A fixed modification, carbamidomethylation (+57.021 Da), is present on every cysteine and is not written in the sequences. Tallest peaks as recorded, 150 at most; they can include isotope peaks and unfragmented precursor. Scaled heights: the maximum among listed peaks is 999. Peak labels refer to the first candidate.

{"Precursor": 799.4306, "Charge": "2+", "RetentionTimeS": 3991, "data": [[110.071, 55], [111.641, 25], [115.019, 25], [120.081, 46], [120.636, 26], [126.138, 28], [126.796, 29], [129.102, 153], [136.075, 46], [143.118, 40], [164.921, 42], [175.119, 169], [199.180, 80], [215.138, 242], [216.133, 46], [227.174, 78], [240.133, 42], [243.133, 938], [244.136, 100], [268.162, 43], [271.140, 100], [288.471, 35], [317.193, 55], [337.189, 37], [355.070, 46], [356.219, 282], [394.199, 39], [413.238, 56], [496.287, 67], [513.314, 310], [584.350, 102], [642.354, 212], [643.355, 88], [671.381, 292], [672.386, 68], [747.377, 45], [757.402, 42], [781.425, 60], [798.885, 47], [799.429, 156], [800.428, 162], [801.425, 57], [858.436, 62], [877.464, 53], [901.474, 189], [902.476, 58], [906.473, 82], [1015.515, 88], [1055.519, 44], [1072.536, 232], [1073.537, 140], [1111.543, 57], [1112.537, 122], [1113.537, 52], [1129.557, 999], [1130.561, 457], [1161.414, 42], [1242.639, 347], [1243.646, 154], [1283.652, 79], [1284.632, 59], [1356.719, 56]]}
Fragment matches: 175.119 y1 +R; 317.193 y3 +AA; 513.314 y5 +PV; 584.350 y6 +A; 671.381 y7 +S; 901.474 y9 +TE; 1015.515 y10 +N; 1072.536 y11 +G; 1129.557 y12 +G; 1242.639 y13 +L; 243.133 b2 +LE; 356.219 b3 +I; 496.287 y5-NH3; 1055.519 y11-NH3; 1111.543 y12-H2O; 1112.537 y12-NH3; 215.138 a2; 799.429 precursor²⁺; 199.180 int(IL-CO); 227.174 int(IL); 413.238 int(EILG); 244.136 b2 13C; 672.386 y7 13C; 902.476 y9 13C; 1073.537 y11 13C; 1113.537 y12-NH3 13C; 1130.561 y12 13C; 1243.646 y13 13C
Top candidate: LEILGGNTESAPVAAR
Estimated confidence: confident
Theoretical neutral mass: 1596.8471 Da; Mass error: -0.3 ppm; Backbone bonds with an ion: 11 of 15; Precursor neutral mass: 1596.847 Da

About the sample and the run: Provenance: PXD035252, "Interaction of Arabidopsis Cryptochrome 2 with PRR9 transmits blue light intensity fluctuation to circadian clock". Biological source: Arabidopsis thaliana. Sample conditions: genotype: PRR9:PRR9-GFP transgenic; material: seedlings; treatment: blue light 40 µmol m-2 s-1; time: 5 h blue light from ZT0 (ZT5); medium: MS medium with 3% sucrose; extract: GFP-Trap immunoprecipitation of PRR9-GFP, on-bead trypsin digest. Proteins were subjected to digestion with trypsin. The measurements used Orbitrap Fusion Lumos as the mass spectrometer and HCD for fragmentation.